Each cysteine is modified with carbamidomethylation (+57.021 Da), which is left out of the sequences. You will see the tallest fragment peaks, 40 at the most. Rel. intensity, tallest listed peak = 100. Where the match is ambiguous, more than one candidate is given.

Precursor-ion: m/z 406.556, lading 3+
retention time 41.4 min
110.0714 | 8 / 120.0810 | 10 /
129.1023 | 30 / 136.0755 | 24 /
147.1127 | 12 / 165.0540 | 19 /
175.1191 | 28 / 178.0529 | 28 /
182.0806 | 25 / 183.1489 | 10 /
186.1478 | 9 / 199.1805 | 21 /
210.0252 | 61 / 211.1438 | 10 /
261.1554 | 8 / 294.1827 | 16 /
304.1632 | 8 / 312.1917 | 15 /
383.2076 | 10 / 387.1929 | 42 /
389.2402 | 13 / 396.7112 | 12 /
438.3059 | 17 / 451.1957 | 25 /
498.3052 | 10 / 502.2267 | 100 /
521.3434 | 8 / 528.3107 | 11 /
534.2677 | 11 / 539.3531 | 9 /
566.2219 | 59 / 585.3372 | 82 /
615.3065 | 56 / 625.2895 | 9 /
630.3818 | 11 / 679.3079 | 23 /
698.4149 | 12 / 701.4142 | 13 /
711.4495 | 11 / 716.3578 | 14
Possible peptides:
* KVPITLDM[+15.9949]ER, firm, 99%
Modifications: oxidation on M8; Matched intensity: 43%; Bond coverage: 6 of 9; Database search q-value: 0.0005; Protein: Thioredoxin domain-containing protein (CHLRE_02g104350v5, A0A2K3E2I4); Organism: Chlamydomonas reinhardtii; Measured neutral mass: 1216.646 Da; Stretches of unproven order: K1-I4
Labelled peaks:
175.1191 y1
304.1632 y2
451.1957 y3
566.2219 y4
679.3079 y5
438.3059 b4
539.3531 b5
502.2267 y4-CH4SO
615.3065 y5-CH4SO
716.3578 y6-CH4SO
211.1438 b2-NH3
521.3434 b5-H2O
294.1827 int. PIT-H2O
312.1917 int. PIT

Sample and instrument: Sample source (organism): Chlamydomonas reinhardtii. Experimental condition: material: isolated lipid droplets; treatment: nitrogen starvation; genotype: wild type. Cleaved with trypsin. Mass spectrometer used: Q Exactive HF.